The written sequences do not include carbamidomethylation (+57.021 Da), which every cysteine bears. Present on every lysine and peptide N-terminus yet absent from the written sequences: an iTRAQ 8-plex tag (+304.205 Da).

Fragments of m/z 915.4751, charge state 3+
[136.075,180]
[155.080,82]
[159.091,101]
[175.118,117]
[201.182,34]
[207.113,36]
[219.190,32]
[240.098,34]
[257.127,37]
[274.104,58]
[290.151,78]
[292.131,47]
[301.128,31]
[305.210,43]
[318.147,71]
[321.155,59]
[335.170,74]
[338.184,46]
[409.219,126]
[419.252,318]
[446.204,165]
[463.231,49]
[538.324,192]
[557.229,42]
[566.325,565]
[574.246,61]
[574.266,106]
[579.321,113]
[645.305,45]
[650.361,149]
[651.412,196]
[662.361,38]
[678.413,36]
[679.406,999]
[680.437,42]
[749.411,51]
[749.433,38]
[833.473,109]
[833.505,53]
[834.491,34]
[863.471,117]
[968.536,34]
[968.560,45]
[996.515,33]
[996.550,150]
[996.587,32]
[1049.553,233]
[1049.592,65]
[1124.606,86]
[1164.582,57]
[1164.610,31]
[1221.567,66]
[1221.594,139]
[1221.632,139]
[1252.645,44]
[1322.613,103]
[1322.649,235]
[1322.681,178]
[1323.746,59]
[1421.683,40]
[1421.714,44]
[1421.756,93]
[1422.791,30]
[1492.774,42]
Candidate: NFLPGYQQAVTGDWNVAGIAYR
Probability: 0.99
Molecular formula: C119[13C]7H186N33[15N]O35; Monoisotopic mass: 2743.4025 Da; Explained intensity: 73%; Cleavages seen: 19 of 21; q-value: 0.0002; Protein match: Formate dehydrogenase, mitochondrial (Ahy_A05g022553, A0A444Z225); Protein positions: 169-190; Measured neutral mass: 2743.403 Da; Order taken from the database: P4-G5, G18-I19
Labelled peaks: immonium Y 136.08, PG internal 155.08, immonium W 159.09, y1 175.12, TGD internal 274.10, YQ internal 292.13, WN internal 301.13, whole tag 305.21, PGY internal 318.15, y2-17 321.16, y2 338.18, y3 409.22, b1 419.25, PGYQ internal 446.20, a2 538.32, b2 566.33, y5 579.32, y6 650.36, a3 651.41, b3 679.41, y7 749.43, b5 833.47, y8 863.47, b6 996.55, y9 1049.55, b7 1124.61, y10 1164.58, y11 1221.59, b8 1252.65, y12 1322.65, y13 1421.71, b10 1422.79, y14 1492.77

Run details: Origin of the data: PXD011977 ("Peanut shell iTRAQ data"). Species sampled: Arachis hypogaea. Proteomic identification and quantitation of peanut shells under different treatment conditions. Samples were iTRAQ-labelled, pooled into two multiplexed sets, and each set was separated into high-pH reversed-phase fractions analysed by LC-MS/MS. Sample details: run type: fraction series; material: shell; extract: high-pH reversed-phase peptide fraction; itraq channels: mixed treatment conditions. Digestion protease: trypsin. The instrument in this experiment was TripleTOF 5600.